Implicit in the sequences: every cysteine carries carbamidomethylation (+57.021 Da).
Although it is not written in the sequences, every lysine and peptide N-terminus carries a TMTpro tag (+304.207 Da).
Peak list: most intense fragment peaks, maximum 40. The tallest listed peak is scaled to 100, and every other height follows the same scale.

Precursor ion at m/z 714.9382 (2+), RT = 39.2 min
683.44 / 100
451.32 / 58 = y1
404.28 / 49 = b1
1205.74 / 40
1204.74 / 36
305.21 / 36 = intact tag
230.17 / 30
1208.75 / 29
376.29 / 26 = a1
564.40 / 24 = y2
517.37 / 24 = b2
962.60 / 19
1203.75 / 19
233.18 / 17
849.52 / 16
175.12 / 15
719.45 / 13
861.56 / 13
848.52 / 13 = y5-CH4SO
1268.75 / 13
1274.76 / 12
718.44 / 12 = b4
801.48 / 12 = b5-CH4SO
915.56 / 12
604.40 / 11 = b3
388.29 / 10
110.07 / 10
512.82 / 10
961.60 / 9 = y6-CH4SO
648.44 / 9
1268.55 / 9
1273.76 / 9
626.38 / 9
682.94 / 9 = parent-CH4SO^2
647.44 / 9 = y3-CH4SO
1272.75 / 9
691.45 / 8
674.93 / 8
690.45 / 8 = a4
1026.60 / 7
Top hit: VLSNM(+15.99)IK
Reliability: 99%
Modified residues: oxidation on M5
Precursor error: -3.4 ppm
Share of listed intensity explained: 38%
Cleavages seen: 6 of 6
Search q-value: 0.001
Source protein: Ribosome biogenesis protein NSA2 homolog (NSA2, O95478)
Position in protein: 101-107
Organism: Homo sapiens

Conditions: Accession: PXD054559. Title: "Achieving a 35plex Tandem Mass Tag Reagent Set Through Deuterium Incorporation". Sample origin: Homo sapiens. Recorded for this sample: material: cells. enzyme=trypsin. The fragmentation method was HCD.